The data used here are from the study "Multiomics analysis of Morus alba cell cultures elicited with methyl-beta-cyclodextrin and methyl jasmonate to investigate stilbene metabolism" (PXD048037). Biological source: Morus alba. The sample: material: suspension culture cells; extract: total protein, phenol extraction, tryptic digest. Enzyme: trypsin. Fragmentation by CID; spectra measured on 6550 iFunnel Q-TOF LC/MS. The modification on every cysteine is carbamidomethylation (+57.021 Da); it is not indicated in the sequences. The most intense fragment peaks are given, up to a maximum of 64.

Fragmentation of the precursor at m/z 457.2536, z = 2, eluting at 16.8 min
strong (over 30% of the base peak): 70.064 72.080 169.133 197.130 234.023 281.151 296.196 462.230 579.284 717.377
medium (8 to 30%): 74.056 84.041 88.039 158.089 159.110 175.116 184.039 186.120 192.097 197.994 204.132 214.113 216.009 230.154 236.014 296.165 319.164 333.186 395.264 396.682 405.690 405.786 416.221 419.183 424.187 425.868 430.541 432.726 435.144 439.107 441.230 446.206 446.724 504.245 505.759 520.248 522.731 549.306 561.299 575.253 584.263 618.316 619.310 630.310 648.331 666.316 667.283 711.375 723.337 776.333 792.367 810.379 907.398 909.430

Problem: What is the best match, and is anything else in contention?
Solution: PVVVAEDGK (0.95)

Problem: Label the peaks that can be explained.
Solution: [(70.064, "imm P"), (72.080, "imm V"), (88.039, "imm D"), (169.133, "a2"), (197.130, "b2"), (204.132, "y2"), (296.196, "b3"), (319.164, "y3"), (395.264, "b4"), (618.316, "y6"), (717.377, "y7")]

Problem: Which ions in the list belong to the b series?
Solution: b2, b3 and b4.

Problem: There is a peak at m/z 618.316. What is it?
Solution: m/z 618.316 = y6; the last 6 residues (VAEDGK), charge 1+.

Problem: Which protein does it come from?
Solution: Adenosine kinase (L484_013051, W9SI26, Morus notabilis), residues 266 to 274.